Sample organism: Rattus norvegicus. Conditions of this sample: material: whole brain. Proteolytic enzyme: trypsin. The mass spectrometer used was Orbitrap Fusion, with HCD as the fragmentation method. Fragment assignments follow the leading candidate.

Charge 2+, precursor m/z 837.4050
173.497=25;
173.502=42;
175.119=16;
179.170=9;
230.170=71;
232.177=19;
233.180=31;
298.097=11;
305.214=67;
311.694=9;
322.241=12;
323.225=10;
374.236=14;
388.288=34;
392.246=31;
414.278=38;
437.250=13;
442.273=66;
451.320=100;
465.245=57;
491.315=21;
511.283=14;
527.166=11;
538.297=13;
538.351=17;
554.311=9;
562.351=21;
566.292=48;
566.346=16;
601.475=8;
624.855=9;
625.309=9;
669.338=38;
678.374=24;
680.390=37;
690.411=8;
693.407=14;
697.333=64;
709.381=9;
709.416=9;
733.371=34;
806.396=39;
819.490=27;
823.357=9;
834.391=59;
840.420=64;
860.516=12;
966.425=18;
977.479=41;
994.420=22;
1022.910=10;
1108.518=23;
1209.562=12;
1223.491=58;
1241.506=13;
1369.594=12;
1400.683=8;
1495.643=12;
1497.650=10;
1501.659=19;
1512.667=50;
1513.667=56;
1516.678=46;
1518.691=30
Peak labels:
451.320 y1
566.346 y2
680.390 y3
840.420 y4
977.479 y5
1108.518 y6
1209.562 y7
465.245 b1
566.292 b2
697.333 b3
834.391 b4
994.420 b5
1223.491 b7
437.250 a1
538.297 a2
669.338 a3
806.396 a4
966.425 a5
527.166 int HC[+57.0215]ND
305.214 tag ion
Match: [+304.2071]-C[+57.0215]TMHC[+57.0215]NDK[+304.2071]
Confidence: confident
Calculated monoisotopic mass: 1672.7981 Da
Precursor mass error: -1.6 ppm
Explained intensity: 46%
Cleavages seen: 7 of 7